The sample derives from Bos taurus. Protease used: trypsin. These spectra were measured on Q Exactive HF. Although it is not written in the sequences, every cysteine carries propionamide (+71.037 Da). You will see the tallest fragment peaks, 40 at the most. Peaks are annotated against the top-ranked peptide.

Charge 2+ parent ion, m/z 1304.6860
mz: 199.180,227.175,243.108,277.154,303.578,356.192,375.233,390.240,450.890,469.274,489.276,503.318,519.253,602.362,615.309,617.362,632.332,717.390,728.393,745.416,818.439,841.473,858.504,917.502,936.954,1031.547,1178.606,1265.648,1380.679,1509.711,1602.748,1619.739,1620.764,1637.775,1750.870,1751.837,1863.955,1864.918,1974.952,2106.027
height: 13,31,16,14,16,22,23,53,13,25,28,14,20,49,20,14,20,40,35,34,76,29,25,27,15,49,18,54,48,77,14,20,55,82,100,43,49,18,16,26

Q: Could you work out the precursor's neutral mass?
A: 2607.357 Da = 2 × (m/z − 1.00728).

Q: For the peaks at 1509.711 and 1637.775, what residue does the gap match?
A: They sit 128.064 apart, and that matches glutamine (Q) (residue mass 128.059).

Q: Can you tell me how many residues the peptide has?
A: A total of 22 residues.

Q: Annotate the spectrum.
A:
| m/z | ion |
|---|---|
| 375.233 | y3 +SLR |
| 489.276 | y4 +N |
| 602.362 | y5 +L |
| 717.390 | y6 +D |
| 818.439 | y7 +T |
| 917.502 | y8 +V |
| 1031.547 | y9 +N |
| 1178.606 | y10 +F |
| 1265.648 | y11 +S |
| 1380.679 | y12 +D |
| 1509.711 | y13 +E |
| 1637.775 | y14 +Q |
| 1750.870 | y15 +L |
| 1863.955 | y16 +L |
| 2106.027 | y18 +NQ |
| 227.175 | b2 +II |
| 390.240 | b3 +Y |
| 503.318 | b4 +L |
| 617.362 | b5 +N |
| 745.416 | b6 +Q |
| 858.504 | b7 +L |
| 1619.739 | y14-H2O |
| 1620.764 | y14-NH3 |
| 1974.952 | y17-NH3 |
| 728.393 | b6-NH3 |
| 841.473 | b7-NH3 |
| 199.180 | a2 |
| 243.108 | int. NQ |
| 277.154 | int. IY |
| 356.192 | int. LNQ |
| 469.274 | int. LNQL |
| 519.253 | int. YLNQ |

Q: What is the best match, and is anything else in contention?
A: IIYLNQLLQEDSFNVTDLNSLR
Assignment confidence: very strong